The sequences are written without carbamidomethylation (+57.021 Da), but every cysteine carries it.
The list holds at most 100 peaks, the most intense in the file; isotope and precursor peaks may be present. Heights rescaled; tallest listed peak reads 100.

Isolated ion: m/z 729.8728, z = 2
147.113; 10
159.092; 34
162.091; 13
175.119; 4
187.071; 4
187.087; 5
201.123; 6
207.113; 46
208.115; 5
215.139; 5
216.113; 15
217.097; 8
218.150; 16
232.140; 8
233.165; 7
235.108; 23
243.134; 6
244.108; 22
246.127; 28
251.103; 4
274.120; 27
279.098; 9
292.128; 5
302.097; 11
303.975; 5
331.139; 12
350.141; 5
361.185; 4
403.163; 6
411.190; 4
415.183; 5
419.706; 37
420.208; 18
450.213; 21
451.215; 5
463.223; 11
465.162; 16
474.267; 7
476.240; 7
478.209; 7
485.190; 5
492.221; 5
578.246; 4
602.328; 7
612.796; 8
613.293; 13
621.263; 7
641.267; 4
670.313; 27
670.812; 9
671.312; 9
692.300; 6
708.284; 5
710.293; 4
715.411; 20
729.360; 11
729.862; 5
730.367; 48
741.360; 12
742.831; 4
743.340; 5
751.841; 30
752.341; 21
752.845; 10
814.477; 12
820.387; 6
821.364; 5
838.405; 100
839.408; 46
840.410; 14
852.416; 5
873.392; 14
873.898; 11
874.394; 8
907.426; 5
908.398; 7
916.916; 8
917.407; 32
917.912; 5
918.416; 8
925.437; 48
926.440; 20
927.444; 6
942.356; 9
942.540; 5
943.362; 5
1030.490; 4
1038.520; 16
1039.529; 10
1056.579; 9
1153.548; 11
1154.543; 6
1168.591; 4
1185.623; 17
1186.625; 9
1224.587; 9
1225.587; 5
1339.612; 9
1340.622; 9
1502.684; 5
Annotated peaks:
a2: 246.127
b2: 274.120
y6: 715.411
y10: 1185.623
y7: 814.477
y9: 1056.579
y10 13C: 1186.625
y2: 232.140
y5: 602.328
y4: 474.267
b3: 403.163
y8: 942.540
y10-NH3: 1168.591
y1: 175.119
y3: 361.185
Peptide: CIENQVLQLEGR
Conf.: 99%
Modified residues: only the fixed ones
Precursor mass error: +0.9 ppm
Explained intensity: 13%
Cleavages seen: 10 of 11
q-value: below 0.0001
Protein: Glutamine-dependent NAD(+) synthetase (NADSYN1, Q3ZBF0)
Taxon: Bos taurus
Measured neutral mass: 1457.731 Da

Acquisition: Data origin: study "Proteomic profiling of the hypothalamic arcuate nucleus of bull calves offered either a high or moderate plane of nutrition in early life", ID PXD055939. The biological material was derived from Bos taurus. Recorded for this sample: material: hypothalamic arcuate nucleus. enzyme=trypsin. Instrument: Q Exactive HF, HCD.